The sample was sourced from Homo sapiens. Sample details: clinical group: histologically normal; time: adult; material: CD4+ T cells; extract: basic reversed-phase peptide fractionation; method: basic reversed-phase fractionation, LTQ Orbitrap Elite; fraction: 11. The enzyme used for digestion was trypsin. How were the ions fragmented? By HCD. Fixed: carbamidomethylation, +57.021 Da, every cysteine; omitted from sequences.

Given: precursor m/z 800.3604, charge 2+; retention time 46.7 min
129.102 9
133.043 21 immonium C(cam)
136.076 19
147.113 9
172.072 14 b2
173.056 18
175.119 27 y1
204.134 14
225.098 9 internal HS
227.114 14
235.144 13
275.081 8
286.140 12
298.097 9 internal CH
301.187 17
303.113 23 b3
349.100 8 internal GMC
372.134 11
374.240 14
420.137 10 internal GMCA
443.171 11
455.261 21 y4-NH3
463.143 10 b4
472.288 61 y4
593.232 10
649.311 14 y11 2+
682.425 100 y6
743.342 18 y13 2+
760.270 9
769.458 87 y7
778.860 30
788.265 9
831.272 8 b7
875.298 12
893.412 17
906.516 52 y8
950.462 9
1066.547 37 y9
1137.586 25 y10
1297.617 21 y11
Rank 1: [Carbamyl]-AGMCACHSPLPSIR
Probability correct: 0.99
Modified residues: carbamylation on the N-terminus | Calculated mass: 1598.7116 Da | Precursor mass error: -3.3 ppm | Share of listed intensity explained: 69% | Order taken from the database: P9-L10, P11-I13